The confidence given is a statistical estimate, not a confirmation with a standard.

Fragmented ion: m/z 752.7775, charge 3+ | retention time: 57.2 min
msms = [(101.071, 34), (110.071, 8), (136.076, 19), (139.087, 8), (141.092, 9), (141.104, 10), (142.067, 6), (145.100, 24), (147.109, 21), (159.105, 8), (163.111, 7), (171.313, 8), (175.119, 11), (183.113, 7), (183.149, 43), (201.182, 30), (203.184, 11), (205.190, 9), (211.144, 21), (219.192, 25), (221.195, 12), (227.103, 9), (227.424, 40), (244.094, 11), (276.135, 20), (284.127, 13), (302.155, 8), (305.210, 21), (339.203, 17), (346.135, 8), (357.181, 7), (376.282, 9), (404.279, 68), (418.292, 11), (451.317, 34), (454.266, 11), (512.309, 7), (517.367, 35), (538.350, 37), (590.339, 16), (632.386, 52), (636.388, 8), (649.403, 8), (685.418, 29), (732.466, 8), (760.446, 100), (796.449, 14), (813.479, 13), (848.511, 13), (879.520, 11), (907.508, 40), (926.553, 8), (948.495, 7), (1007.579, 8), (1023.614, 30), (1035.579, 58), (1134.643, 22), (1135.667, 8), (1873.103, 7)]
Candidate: [+304.2054]-VLDQFQVVPLQFSK[+304.2054] 0.99
PTMs: an iTRAQ 8-plex tag on the N-terminus and an iTRAQ 8-plex tag on K14
Calculated mass: 2255.3139 Da
Error: -1.4 ppm
Share of listed intensity explained: 64%
Annotation:
mz,ion
101.071,imm Q
183.149,PL-CO internal
211.144,PL internal
244.094,DQ internal
276.135,QF internal
305.210,cleaved tag
339.203,PLQ internal
376.282,a1
404.279,b1
451.317,y1
512.309,y6++
517.367,b2
538.350,y2
632.386,b3
685.418,y3
760.446,b4
796.449,y4-NH3
813.479,y4
879.520,a5
907.508,b5
926.553,y5
1007.579,a6
1023.614,y6
1035.579,b6
1134.643,b7

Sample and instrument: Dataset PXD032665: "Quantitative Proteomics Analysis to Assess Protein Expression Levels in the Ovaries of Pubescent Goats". Taxon: Capra hircus. Experimental condition: strain: Anhui white goat; material: ovary; itraq mix: prepubertal and pubertal ovaries. Digestion of the proteins employed trypsin. Source instrument: Q Exactive HF.